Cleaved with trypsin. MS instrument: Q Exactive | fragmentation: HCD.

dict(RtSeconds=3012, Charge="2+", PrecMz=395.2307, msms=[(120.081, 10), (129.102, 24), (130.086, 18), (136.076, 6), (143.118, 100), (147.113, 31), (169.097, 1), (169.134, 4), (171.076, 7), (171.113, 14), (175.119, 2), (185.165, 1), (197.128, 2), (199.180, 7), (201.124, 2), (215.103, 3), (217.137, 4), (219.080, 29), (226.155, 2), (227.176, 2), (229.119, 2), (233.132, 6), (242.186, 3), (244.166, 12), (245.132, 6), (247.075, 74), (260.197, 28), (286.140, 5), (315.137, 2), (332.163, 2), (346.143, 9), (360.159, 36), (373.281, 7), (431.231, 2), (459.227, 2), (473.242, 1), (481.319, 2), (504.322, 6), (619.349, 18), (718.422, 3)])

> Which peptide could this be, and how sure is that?
AVDMLIK
Confidence in the match: 0.99

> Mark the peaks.
- y1, 147.113
- y2, 260.197
- y3, 373.281
- y4, 504.322
- y5, 619.349
- y6, 718.422
- b2, 171.113
- b3, 286.140
- y1-H2O, 129.102
- y1-NH3, 130.086
- y2-H2O, 242.186
- a2, 143.118
- LI-CO internal, 199.180
- VD internal, 215.103
- ML-CO internal, 217.137
- DM-CO internal, 219.080
- LI internal, 227.176
- ML internal, 245.132
- DM internal, 247.075
- VDM internal, 346.143
- DML internal, 360.159
- VDML internal, 459.227
- DMLI internal, 473.242

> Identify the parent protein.
Glycine reductase complex selenoprotein GrdB2 (grdB-2, Q73KU8), residues 189 to 195.

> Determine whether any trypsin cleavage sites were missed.
No site was missed.